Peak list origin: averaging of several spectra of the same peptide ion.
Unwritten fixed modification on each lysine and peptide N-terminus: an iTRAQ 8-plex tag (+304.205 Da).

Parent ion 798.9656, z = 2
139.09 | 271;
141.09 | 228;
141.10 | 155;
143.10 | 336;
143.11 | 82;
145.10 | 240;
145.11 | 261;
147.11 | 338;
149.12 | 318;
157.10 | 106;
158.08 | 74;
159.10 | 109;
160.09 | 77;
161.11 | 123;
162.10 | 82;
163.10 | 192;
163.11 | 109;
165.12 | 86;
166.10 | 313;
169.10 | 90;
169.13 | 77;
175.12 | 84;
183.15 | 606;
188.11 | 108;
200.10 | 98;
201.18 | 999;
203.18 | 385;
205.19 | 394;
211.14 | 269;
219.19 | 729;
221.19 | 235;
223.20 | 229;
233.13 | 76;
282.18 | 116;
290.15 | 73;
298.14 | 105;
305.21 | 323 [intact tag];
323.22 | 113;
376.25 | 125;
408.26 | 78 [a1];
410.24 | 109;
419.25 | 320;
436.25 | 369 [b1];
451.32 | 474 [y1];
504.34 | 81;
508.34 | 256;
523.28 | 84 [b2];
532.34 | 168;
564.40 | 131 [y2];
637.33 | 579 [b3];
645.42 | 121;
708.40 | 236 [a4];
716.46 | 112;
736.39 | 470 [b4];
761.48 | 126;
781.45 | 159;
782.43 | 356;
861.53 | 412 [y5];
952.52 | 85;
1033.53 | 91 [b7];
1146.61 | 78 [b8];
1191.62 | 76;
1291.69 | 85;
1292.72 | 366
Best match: MSNVPAELK
Certainty: 0.99

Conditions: Organism: Escherichia coli. Dissociation method: HCD.